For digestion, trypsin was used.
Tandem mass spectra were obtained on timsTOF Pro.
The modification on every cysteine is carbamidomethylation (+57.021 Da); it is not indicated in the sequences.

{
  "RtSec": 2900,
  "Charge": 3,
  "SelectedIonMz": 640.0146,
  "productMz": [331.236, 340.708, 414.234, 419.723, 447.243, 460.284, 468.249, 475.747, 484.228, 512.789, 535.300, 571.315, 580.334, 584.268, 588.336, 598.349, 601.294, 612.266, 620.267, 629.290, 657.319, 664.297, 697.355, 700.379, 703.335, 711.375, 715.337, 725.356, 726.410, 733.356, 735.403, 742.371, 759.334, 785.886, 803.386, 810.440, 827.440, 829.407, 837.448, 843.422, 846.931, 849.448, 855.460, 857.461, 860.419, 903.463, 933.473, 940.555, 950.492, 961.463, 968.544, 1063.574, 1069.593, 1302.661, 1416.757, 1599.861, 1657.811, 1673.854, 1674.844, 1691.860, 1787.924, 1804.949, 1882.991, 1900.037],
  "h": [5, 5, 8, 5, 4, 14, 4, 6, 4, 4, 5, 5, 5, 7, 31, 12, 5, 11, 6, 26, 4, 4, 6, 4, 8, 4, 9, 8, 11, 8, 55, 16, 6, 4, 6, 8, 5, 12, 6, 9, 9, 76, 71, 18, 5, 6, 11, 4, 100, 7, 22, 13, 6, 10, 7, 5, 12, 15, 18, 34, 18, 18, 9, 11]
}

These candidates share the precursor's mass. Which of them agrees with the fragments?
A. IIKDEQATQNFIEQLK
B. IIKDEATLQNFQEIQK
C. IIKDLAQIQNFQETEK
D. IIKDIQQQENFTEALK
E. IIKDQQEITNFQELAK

E
Matched fragment ions of the b and y series: 2 for A, 2 for B, 2 for C, 4 for D and 16 for E.

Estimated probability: 99%
Fragment ions:
ion	m/z
y3	331.236
b7-NH3 2+	419.723
y4	460.284
y8 2+	475.747
b9 2+	535.300
y5-NH3	571.315
y5	588.336
b5	598.349
b6	726.410
y6	735.403
b13-NH3 2+	785.886
b7-H2O	837.448
y7	849.448
b7	855.460
y8-NH3	933.473
y8	950.492
b8	968.544
y9	1063.574
b9	1069.593
y11-H2O	1302.661
y14-H2O	1673.854
y14-NH3	1674.844
y14	1691.860
y15-NH3	1787.924
y15	1804.949